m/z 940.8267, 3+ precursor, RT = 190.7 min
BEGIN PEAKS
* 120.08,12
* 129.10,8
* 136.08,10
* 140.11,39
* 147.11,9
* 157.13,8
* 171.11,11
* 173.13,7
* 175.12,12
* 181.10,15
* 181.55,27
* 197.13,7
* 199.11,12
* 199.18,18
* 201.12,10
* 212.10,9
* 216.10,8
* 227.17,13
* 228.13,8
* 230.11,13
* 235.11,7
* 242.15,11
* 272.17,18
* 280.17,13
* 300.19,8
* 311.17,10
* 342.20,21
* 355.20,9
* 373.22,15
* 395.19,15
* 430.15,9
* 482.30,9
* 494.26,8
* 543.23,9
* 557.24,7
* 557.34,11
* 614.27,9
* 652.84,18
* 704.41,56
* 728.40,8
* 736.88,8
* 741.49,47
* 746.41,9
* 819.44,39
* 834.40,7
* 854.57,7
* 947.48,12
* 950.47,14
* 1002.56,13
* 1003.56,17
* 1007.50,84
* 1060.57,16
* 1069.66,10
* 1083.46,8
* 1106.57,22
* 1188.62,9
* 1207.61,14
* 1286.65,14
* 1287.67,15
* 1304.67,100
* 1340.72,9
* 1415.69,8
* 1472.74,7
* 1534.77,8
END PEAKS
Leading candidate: LLDFGSLSNLQVTQPTVGMNFK[Carbamidomethyl]TPR, probability 0.70
Neutral mass: 2819.458 Da
Annotated peaks:
* 175.12 = y1
* 272.17 = y2
* 373.22 = y3
* 819.44 = y6
* 950.47 = y7
* 1007.50 = y8
* 1106.57 = y9
* 1207.61 = y10
* 1304.67 = y11
* 652.84 = y11^2
* 227.17 = b2
* 342.20 = b3
* 746.41 = b7
* 947.48 = b9
* 1060.57 = b10
* 1188.62 = b11
* 1287.67 = b12
* 1286.65 = y11-18
* 1415.69 = y12-17
* 728.40 = b7-18
* 199.18 = a2
* 171.11 = int. PT-28
* 173.13 = int. SL-28
* 181.10 = int. PT-18
* 199.11 = int. PT
* 201.12 = int. SL
* 212.10 = int. TQ-18
* 228.13 = int. NL
* 230.11 = int. TQ
* 242.15 = int. LQ
* 355.20 = int. PTVG
* 120.08 = imm(F)

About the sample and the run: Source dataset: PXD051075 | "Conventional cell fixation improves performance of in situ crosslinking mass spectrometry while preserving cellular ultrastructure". The study's record names Escherichia coli and Homo sapiens. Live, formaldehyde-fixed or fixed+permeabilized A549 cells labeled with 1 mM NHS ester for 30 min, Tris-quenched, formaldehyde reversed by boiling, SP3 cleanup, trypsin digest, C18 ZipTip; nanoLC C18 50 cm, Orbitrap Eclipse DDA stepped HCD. Experimental condition: strain: A549; material: cells; treatment: 4% formaldehyde fixation; dose: 1 mM labeling reagent; time: 30 min labeling; medium: Ham's F-12K with 10% FBS. Digestion enzyme: trypsin. Spectra were recorded on Orbitrap Eclipse using HCD fragmentation.